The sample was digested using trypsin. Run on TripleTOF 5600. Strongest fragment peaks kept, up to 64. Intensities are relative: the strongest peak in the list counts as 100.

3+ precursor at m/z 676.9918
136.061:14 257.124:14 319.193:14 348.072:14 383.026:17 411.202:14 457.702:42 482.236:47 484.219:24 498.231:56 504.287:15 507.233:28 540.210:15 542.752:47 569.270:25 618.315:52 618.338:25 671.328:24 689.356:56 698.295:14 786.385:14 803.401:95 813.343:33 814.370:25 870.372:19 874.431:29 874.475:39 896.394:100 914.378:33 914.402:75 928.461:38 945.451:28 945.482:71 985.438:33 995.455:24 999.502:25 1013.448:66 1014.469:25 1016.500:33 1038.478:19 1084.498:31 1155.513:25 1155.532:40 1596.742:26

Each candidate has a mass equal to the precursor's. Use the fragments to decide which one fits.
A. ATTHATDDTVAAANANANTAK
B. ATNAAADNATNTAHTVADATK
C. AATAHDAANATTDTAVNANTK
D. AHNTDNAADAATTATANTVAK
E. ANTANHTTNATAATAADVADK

A = ATTHATDDTVAAANANANTAK. For the b and y ions, the match counts are 19 for A, 1 for B, 3 for C, 1 for D and 2 for E.

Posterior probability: 0.99
Labelled peaks:
257.124,internal-AAN
319.193,y3
411.202,b4
457.702,b9(2+)
482.236,b5
498.231,b10-18(2+)
504.287,y5
507.233,b10(2+)
542.752,b11(2+)
569.270,b12-18(2+)
618.315,y6
671.328,parent-17(3+)
689.356,y7
786.385,y8-17
803.401,y8
813.343,b8
874.431,y9
914.378,b9
928.461,y10-17
945.482,y10
995.455,b10-18
999.502,y11-17
1013.448,b10
1016.500,y11
1084.498,b11
1155.532,b12
1596.742,b17